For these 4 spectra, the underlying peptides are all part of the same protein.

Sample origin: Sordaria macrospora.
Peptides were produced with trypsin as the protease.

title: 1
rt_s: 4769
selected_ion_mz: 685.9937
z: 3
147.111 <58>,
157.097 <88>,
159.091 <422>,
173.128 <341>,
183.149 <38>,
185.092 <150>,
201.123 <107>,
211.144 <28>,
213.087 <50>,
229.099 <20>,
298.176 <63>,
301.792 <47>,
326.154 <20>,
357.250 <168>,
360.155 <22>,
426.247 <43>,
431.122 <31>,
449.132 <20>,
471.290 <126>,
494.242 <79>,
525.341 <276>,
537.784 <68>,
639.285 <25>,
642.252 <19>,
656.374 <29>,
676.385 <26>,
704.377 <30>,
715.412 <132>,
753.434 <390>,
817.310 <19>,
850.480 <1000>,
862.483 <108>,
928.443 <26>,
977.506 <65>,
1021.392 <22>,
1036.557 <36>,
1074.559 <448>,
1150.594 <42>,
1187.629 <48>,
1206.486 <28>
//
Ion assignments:
147.111: y1
357.250: y3
525.341: y5
656.374: y6
753.434: y7
850.480: y8
1036.557: y9
1150.594: y10
704.377: y12^2+
928.443: y16^2+
201.123: b2
1206.486: b10
817.310: b7-18
173.128: a2
183.149: int PI-28
211.144: int PI
229.099: int PM
326.154: int PPM
449.132: int EDGM[+15.9949]
494.242: int PPMPA
159.091: imm W
Best match: TVEDGM[+15.9949]WANWPPMPAPIK
Assignment confidence: 99%
Alternative assignments: none found
Probable second peptide in the scan: SPLPDFPFPNIK, 2+, precursor 686.37. Ions: b2 185.092, b3 298.176, y4 471.290, y6 715.412, y7 862.483, y8 977.506, y9 1074.559

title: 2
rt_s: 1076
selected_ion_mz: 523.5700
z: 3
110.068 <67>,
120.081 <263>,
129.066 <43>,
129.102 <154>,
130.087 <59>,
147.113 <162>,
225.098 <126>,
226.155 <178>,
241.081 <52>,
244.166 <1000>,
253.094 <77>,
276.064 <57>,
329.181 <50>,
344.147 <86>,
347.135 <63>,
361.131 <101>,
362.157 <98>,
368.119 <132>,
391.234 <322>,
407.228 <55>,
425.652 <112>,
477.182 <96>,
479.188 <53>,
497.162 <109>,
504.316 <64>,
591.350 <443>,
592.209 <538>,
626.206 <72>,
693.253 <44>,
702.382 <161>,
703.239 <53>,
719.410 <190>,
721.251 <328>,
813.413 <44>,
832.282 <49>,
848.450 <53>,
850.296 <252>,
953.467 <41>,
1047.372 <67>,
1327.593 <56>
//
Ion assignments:
147.113: y1
244.166: y2
391.234: y3
504.316: y4
591.350: y5
719.410: y6
848.450: y7
225.098: b2
362.157: b3
477.182: b4
592.209: b5
721.251: b6
361.131: b6^2+
850.296: b7
425.652: b7^2+
129.102: y1-18
130.087: y1-17
226.155: y2-18
702.382: y6-17
344.147: b3-18
703.239: b6-18
832.282: b7-18
1047.372: b9-18
253.094: int HD
329.181: int QSL
368.119: int HDD
497.162: int HDDE
120.081: imm F
Best match: SHHDDEEQSLFPK
Assignment confidence: 99%
Alternative assignments: none found

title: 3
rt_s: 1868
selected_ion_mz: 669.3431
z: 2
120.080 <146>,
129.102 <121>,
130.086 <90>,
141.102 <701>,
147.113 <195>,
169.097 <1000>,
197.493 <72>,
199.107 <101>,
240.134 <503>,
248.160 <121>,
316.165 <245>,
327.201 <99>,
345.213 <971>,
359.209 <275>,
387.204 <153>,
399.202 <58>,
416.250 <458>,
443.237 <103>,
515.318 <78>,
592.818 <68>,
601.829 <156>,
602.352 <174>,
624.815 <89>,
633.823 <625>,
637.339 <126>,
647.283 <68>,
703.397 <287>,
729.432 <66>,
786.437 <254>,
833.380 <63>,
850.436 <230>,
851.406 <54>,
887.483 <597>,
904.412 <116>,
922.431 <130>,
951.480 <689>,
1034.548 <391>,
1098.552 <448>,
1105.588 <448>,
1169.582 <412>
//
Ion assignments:
147.113: y1
248.160: y2
345.213: y3
416.250: y4
515.318: y5
602.352: y6
703.397: y7
850.436: y8
951.480: y9
1098.552: y10
1169.582: y11
633.823: y12^2+
169.097: b2
240.134: b3
387.204: b4
922.431: b9
129.102: y1-18
130.086: y1-17
327.201: y3-18
786.437: y8-64
887.483: y9-64
1034.548: y10-64
1105.588: y11-64
624.815: y12-18^2+
141.102: a2
359.209: a4
637.339: p-64^2+
199.107: int PT
316.165: int PAF
120.080: imm F
Best match: APAFTM[+15.9949]TSVAPTK
Assignment confidence: 99%
Alternative assignments: none found

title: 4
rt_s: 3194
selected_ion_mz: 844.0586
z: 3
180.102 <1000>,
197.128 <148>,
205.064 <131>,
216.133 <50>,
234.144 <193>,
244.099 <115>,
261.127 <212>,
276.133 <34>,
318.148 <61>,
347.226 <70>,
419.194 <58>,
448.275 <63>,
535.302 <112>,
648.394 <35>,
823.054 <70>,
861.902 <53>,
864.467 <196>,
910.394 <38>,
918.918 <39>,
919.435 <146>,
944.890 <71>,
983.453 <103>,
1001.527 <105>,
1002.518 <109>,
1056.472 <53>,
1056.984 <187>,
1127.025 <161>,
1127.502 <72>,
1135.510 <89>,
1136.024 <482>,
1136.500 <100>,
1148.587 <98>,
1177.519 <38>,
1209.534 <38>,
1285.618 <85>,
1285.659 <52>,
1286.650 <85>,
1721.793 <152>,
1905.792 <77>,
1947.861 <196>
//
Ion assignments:
234.144: y2
347.226: y3
448.275: y4
535.302: y5
648.394: y6
864.467: y8
1001.527: y9
1148.587: y10
1285.659: y11
1721.793: y15
918.918: y16^2+
1056.472: y18^2+
1135.510: y20^2+
261.127: b2
318.148: b3
419.194: b4
216.133: y2-18
910.394: y16-17^2+
1947.861: y17-17
1127.025: y20-17^2+
197.128: b2-64
Best match: IM[+15.9949]GTFQDSFSDHFHSEISTISK
Assignment confidence: 99%
Alternative assignments: none found

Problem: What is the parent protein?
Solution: Hemerythrin-like domain-containing protein (SMACR_01557, A0A8S8ZWT3).

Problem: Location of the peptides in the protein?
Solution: APAFTMTSVAPTK (31-43), SHHDDEEQSLFPK (115-127), IMGTFQDSFSDHFHSEISTISK (176-197), TVEDGMWANWPPMPAPIK (246-263).

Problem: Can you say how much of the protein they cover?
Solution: 22%, that is 66 of 301 residues.